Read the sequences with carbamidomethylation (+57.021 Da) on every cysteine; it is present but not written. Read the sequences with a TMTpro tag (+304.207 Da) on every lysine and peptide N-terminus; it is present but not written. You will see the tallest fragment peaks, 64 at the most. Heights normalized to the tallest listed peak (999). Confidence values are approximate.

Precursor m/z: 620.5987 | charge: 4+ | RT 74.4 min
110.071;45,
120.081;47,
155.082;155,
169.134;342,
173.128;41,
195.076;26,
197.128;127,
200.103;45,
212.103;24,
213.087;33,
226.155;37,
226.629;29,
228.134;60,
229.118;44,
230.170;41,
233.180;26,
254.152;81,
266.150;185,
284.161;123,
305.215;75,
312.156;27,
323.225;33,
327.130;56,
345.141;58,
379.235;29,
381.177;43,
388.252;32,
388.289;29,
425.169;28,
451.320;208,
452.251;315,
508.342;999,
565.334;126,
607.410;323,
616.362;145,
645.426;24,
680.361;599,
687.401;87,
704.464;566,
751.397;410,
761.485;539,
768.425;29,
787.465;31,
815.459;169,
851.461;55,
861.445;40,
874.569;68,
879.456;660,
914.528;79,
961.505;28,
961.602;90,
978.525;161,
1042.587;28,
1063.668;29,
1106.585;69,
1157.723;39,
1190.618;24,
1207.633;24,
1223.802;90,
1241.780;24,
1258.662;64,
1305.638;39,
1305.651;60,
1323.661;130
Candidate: M[Oxidation]LDAQVQTDPVSIGPVGK
How sure: 99%
Next best: none close
Calculated mass: 2478.3649 Da
Mass error: +0.3 ppm
Species: Rattus norvegicus
Annotation:
y_2 508.34
b_5 879.46
b_3 680.36
y_4 704.46
y_5 761.49
b_4 751.40
internal PV-CO 169.13
y_3 607.41
b_1 452.25
y_1 451.32
internal PVS-H2O 266.15
b_5-CH4SO 815.46
b_6 978.53
internal GP 155.08
b_3-CH4SO 616.36
internal PV 197.13
b_2 565.33
internal PVS 284.16
y_7 961.60
y_11++ 687.40
internal GPV 254.15
b_6-CH4SO 914.53
whole tag 305.22
b_7 1106.59
y_6 874.57
b_9-CH4SO 1258.66
internal QV 228.13
internal QTD 345.14
internal QTD-H2O 327.13
a_5 851.46
internal AQ 200.10
internal LD 229.12
b_5-H2O 861.45
y_9 1157.72
b_9-NH3 1305.64
internal DP 213.09
b_7-CH4SO 1042.59
b_6-NH3 961.51
internal DPV 312.16
b_8 1207.63

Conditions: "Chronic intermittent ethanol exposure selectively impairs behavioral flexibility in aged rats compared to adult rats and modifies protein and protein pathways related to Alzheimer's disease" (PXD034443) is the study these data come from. Species of origin: Rattus norvegicus. Sample conditions: material: hippocampus; time: aged (70 weeks old at start); tmt mix: ethanol gavage and water gavage rats; fraction: 1. Cleaved with trypsin. Tandem mass spectra were obtained on Q Exactive HF.